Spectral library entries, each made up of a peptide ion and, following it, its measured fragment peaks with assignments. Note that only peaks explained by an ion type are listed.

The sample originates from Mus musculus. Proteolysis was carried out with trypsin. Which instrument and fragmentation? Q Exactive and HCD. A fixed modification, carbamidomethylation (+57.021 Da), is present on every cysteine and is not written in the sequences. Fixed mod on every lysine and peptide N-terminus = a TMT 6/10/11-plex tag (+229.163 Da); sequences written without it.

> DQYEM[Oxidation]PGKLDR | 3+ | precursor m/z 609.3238
102.0556 8 (imm(E))
112.0874 7 (imm(R-NH3))
136.0760 19 (imm(Y))
157.1087 5 (y1-H2O)
158.0928 8 (y1-NH3)
175.1193 94 (y1)
230.1706 56 (tag ion)
290.1462 4 (y2)
345.1976 41 (b1)
445.2618 7 (a2)
457.7853 15 (y6^2)
473.2564 40 (b2)
512.3395 7 (int(PGK))
587.9904 100 (parent-CH4SO^3)
636.3203 29 (b3)
737.3652 9 (a4)
740.4539 13 (int(PGKLD))
765.3621 35 (b4)
848.3998 13 (b5-CH4SO)
897.5375 4 (y6-NH3)
914.5624 10 (y6)
997.6022 5 (y7-CH4SO)
Match probability: 99%

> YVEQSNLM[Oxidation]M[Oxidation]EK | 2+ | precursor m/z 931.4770
230.1707 100 (tag ion)
365.2390 20 (a1)
376.2763 32 (y1)
393.2340 52 (b1)
464.3079 12 (a2)
492.3028 24 (b2)
505.3192 8 (y2)
588.3561 20 (y3-CH4SO)
593.3516 7 (a3)
621.3449 33 (b3)
721.4085 2 (a4)
735.3886 2 (y4-CH4SO)
749.4033 13 (b4)
808.4427 5 (a5)
836.4360 7 (b5)
899.4736 15 (parent-CH4SO^2)
922.4815 2 (a6)
950.4799 15 (b6)
1035.5676 6 (a7)
1063.5614 10 (b7)
1146.5962 4 (b8-CH4SO)
1147.5979 4 (b8-CH4SO M+1)
1306.6528 2 (y9-CH4SO)
Match probability: 99%